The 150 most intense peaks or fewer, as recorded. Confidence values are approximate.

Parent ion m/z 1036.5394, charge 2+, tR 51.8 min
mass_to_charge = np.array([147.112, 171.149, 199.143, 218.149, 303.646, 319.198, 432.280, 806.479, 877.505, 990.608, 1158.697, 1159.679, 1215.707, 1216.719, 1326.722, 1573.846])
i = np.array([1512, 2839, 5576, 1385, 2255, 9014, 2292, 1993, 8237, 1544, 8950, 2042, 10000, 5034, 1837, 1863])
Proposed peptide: VVANDDDQGPAIANFLITAK (99%)
PTMs: none; Calculated monoisotopic mass: 2071.0586 Da; Bonds covered: 11 of 19; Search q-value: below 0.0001; Precursor neutral mass: 2071.064 Da; Order not fixed by the main ion series: A3-D5, D6-Q8, P10-A11, N14-L16
What each peak is: y1 at 147.112, a2 at 171.149, b2 at 199.143, y2 at 218.149, y3 at 319.198, y4 at 432.280, y7 at 806.479, y8 at 877.505, y9 at 990.608, y11 at 1158.697, y12 at 1215.707, y12 iso1 at 1216.719, y13-NH3 at 1326.722, y15 at 1573.846

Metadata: Sample origin: Amycolatopsis mediterranei S699. The protease used was trypsin. For these measurements the instrument was Q Exactive.